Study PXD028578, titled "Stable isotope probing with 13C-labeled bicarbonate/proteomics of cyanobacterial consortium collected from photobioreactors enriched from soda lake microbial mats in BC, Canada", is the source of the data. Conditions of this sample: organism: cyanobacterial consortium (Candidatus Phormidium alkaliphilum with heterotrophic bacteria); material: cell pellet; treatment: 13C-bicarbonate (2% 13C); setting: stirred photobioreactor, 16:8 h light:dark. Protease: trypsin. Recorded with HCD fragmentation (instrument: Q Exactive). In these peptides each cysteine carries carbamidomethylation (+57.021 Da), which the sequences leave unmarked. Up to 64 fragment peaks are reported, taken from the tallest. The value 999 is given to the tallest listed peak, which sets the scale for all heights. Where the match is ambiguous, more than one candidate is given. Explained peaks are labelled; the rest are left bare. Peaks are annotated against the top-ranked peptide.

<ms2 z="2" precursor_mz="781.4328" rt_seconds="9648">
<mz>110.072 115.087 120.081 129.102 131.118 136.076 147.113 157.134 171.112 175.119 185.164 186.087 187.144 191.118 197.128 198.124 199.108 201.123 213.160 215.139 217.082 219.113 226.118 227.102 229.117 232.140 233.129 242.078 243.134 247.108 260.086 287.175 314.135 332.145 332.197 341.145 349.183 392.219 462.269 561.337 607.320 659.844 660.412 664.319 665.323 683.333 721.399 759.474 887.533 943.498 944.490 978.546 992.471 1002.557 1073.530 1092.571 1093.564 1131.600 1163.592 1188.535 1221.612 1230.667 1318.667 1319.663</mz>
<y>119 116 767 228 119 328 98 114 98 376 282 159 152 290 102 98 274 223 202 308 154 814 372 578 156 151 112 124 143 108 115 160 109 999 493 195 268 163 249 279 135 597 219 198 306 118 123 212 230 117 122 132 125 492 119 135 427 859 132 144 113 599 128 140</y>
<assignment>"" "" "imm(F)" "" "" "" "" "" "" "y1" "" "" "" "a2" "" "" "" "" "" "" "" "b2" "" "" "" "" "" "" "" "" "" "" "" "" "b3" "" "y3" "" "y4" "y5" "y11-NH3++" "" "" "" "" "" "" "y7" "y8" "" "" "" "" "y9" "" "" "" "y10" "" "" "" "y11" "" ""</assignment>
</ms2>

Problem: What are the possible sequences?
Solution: FAIVEDQVVVLSSR
Match confidence: 99%

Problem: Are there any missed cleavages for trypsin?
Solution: No site was missed.

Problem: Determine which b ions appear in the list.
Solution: b2 and b3.

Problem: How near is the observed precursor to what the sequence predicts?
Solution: Theoretical m/z 781.4329; mass error -0.1 ppm.

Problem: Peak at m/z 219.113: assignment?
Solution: m/z 219.113 represents b2, namely the first 2 residues (FA), charge 1+.